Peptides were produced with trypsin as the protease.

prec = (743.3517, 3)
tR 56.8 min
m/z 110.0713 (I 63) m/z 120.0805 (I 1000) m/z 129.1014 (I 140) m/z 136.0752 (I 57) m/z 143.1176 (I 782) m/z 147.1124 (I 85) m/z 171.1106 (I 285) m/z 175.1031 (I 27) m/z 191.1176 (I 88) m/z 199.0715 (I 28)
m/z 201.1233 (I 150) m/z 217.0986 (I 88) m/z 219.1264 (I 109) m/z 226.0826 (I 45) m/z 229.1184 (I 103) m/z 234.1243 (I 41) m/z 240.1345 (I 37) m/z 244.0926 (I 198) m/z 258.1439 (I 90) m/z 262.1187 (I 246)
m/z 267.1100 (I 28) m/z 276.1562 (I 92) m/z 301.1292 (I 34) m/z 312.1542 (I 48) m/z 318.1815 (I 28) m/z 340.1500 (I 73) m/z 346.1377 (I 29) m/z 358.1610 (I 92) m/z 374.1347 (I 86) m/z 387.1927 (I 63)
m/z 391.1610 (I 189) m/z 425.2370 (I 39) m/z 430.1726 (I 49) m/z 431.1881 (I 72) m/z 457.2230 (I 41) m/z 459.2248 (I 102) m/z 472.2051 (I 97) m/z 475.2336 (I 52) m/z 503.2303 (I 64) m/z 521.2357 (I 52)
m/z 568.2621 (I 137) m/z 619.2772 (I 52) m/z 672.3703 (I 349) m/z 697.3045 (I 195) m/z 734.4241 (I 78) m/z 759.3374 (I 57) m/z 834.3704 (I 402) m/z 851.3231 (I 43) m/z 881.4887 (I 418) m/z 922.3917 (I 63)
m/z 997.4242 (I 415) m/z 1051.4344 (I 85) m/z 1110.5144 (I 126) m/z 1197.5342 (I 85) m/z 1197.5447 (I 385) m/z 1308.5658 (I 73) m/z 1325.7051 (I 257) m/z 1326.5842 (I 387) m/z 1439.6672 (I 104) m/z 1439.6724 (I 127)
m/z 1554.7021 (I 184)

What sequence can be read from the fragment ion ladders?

The uncharged mass of the precursor at m/z 743.3517 (3+) is 2227.033 Da.

y ladder, read from the C-terminal end, beginning with water plus a proton (19.018):
y1 147.1124: +128.0946 = K
y2 276.1562: +129.0438 = E
y4 568.2621: +292.1059 = a gap (could be E + Y, in either order)
y5 697.3045: +129.0424 = E
y6 834.3704: +137.0659 = H
y7 997.4242: +163.0538 = Y
y8 1110.5144: +113.0902 = L/I
y9 1197.5447: +87.0303 = S
y10 1326.5842: +129.0395 = E
y11 1439.6672: +113.0830 = L/I
y12 1554.7021: +115.0349 = D
Whole peptide (MH+) minus the last y ion: 673.34 = a stretch of undetermined residues

With a proton (1.007) as the starting point, the b ladder from the N-terminus reads:
b2 171.1106: +170.1033 = a gap (could be A + V, or G + L/I, in either order)
b3 318.1815: +147.0709 = F

Between the cleavages of b 318.1815 and y 1554.7021, by the precursor mass: 356.16 = a stretch of undetermined residues

These steps get as far as {170.1033}F{356.16}DLESLYHE{292.1059}EK, leaving the gaps open. L is written for L/I.

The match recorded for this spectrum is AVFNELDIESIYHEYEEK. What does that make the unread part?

170.1033 = AV (calculated 170.106)
356.16 = NEL (calculated 356.170)
292.1059 = YE (calculated 292.106)
Total: 2227.032 Da calculated, 2227.033 Da from the precursor.

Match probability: 0.99
Fragment matches: y1 at 147.1124, y2 at 276.1562, y4 at 568.2621, y5 at 697.3045, y6 at 834.3704, y7 at 997.4242, y8 at 1110.5144, y9 at 1197.5447, y10 at 1326.5842, y11 at 1439.6672, y12 at 1554.7021, b2 at 171.1106, b3 at 318.1815, y1-H2O at 129.1014, y2-H2O at 258.1439, y3-H2O at 387.1927, y5-H2O^2 at 340.1500, y10-H2O at 1308.5658, a2 at 143.1176, int(SI) at 201.1233, int(NE-H2O) at 226.0826, int(LD) at 229.1184, int(FN-CO) at 234.1243, int(NE) at 244.0926, int(FN) at 262.1187, int(HE) at 267.1100, int(YH) at 301.1292, int(ELD) at 358.1610, int(FNE) at 391.1610, int(YHE) at 430.1726, int(NELD) at 472.2051, imm. H at 110.0713, imm. F at 120.0805, imm. Y at 136.0752